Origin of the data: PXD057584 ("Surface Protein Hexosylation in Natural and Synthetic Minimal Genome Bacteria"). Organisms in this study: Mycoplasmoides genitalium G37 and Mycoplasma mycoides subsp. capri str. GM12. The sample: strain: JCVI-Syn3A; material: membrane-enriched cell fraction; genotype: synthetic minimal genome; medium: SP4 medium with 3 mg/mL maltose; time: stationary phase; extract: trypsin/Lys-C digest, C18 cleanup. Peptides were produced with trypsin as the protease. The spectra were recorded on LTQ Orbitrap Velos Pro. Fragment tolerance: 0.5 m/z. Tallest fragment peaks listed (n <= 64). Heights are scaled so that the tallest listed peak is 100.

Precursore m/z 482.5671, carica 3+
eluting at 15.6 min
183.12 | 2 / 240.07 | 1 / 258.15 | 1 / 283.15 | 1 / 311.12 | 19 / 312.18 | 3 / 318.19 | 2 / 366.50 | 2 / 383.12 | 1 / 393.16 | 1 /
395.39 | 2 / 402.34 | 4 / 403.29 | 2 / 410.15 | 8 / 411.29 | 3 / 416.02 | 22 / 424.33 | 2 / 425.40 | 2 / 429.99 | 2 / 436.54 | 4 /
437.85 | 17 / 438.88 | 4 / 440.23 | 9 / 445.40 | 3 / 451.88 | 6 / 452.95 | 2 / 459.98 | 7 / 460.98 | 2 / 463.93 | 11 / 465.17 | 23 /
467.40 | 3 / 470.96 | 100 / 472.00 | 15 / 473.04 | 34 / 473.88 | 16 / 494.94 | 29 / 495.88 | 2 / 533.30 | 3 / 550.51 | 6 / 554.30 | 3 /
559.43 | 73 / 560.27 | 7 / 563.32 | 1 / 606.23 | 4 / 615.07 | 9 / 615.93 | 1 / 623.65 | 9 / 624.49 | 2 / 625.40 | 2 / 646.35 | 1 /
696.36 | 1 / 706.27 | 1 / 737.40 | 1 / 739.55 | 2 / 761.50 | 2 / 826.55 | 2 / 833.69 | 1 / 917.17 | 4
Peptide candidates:
  EAQENAANDEVKK (99%)
Modifications: none; Theoretical neutral mass: 1444.6794 Da; Precursor mass error: +0.0 ppm; Intensity explained: 37%; Backbone bonds with an ion: 5 of 12; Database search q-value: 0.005; From protein: Chaperone protein DnaK (dnaK, Q6MT06); Residues: 490-502
Fragment ions:
- y7²⁺, 402.34
- y8²⁺ +A, 437.85
- y9²⁺ +N, 494.94
- y10²⁺ +E, 559.43
- y11²⁺ +Q, 623.65
- y11³⁺, 416.02
- b2-H2O, 183.12
- b3-H2O, 311.12
- b4-H2O, 440.23
- b5-H2O, 554.30